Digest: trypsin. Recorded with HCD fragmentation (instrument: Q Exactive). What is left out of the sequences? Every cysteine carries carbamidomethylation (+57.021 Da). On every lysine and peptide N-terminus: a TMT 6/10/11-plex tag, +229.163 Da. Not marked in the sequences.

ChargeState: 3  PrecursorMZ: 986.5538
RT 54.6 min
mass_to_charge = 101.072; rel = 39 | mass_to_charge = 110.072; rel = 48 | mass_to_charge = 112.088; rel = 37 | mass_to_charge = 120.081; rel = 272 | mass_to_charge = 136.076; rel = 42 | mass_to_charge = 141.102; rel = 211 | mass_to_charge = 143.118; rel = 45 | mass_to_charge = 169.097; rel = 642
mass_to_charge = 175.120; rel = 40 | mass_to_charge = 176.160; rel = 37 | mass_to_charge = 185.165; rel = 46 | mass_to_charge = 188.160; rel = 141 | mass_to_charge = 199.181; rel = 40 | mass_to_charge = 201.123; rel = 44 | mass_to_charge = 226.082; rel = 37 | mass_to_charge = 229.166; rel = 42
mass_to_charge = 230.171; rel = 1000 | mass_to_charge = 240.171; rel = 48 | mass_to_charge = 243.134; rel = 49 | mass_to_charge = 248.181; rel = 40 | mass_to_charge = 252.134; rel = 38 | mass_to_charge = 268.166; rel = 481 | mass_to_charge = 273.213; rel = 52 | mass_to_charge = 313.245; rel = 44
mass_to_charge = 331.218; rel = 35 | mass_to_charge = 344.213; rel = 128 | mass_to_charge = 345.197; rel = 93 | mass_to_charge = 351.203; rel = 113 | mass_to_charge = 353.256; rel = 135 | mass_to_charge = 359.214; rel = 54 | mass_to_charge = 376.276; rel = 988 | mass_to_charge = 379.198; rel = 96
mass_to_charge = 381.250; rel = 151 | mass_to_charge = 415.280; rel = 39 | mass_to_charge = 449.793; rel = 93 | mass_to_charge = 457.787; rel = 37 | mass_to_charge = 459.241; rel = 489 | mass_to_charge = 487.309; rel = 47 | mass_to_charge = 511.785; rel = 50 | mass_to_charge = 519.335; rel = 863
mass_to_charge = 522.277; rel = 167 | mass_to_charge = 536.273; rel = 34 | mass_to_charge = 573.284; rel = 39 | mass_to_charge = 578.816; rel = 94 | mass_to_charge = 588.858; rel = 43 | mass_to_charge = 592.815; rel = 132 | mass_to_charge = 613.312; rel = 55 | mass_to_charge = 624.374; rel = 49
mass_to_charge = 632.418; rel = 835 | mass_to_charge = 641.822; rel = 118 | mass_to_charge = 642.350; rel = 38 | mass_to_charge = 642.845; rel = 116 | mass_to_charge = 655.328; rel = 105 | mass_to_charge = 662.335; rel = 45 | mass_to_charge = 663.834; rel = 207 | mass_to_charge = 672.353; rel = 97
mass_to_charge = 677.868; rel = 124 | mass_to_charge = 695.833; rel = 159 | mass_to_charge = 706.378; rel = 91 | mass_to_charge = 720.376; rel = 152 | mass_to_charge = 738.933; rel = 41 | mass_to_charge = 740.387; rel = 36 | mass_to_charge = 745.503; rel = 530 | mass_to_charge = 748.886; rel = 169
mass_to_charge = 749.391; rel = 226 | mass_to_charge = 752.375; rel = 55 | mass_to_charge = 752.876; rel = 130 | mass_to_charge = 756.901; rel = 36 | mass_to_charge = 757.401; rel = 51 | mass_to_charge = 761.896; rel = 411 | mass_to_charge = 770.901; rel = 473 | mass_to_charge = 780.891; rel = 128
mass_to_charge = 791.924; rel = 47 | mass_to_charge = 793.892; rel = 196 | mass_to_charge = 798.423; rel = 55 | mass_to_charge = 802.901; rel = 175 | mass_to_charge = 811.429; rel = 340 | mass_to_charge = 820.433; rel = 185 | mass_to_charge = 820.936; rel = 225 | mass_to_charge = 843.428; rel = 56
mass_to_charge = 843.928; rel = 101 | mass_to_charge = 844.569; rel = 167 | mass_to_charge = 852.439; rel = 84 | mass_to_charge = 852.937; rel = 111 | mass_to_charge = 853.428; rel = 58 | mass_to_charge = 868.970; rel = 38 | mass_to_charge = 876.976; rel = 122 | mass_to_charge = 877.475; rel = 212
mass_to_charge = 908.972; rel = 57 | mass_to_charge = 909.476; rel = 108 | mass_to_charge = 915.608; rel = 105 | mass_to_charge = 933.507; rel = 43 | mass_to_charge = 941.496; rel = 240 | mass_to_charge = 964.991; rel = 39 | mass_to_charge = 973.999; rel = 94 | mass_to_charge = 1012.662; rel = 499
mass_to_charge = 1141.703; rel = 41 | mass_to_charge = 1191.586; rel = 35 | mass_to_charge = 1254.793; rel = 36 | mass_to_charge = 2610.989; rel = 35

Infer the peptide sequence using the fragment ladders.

The precursor has m/z 986.5538 and charge 3+, which gives a neutral mass of 2956.640 Da.

Starting from water plus a proton (19.018), the y series reads from the C-terminus:
y1 376.276: +357.258 = K(+229.16)
y2 519.335: +143.059 = E(+14.02)
y3 632.418: +113.083 = L/I
y4 745.503: +113.085 = L/I
y5 844.569: +99.066 = V
y6 915.608: +71.039 = A
y7 1012.662: +97.054 = P
y8 1141.703: +129.041 = E
y9 1254.793: +113.090 = L/I
Subtract the last y ion from the whole peptide (MH+): 1702.85 = an unresolved gap

b ions in order from the N-terminus, measured from a proton (1.007):
b1 344.213: +343.206 = N with the terminal +229.16
b2 459.241: +115.028 = D
b? 573.284: +114.043 = maybe N, or G + G
b? 672.353: +99.069 = V

Joining the ladders at b 672.353 and y 1254.793: 1031.51 = an unresolved gap

Combined: ND<114.043>V<1031.51>LEPAVLLE(+14.02)K. These steps give only the mass of each gap. L = Leu or Ile.

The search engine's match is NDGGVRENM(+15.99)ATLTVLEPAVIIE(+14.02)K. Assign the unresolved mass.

GG weighs 114.043, for the gap of 114.043.
RENM(+15.99)ATLTV weighs 1031.507, for the gap of 1031.51.
Whole peptide: calculated 2956.631 Da, measured 2956.640.

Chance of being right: 0.90
Peak labels: 112.088 [immonium R-NH3], 141.102 [int PA-CO], 169.097 [int PA], 201.123 [int TV], 230.171 [whole tag], 243.134 [int LE], 268.166 [int PAV], 344.213 [b1], 376.276 [y1], 381.250 [int PAVI], 449.793 [y6-NH3++], 459.241 [b2], 519.335 [y2], 536.273 [b8++], 573.284 [b4], 632.418 [y3], 655.328 [b5-NH3], 672.353 [b5], 695.833 [b11++], 745.503 [y4], 752.375 [b12++], 793.892 [b13-H2O++], 802.901 [b13++], 811.429 [b6-NH3], 843.428 [b14-H2O++], 843.928 [b14-NH3++], 844.569 [y5], 852.439 [b14++], 852.937 [b14++ isotope], 908.972 [b15++], 909.476 [b15++ isotope], 915.608 [y6], 964.991 [b16-NH3++], 1012.662 [y7], 1141.703 [y8], 1254.793 [y9]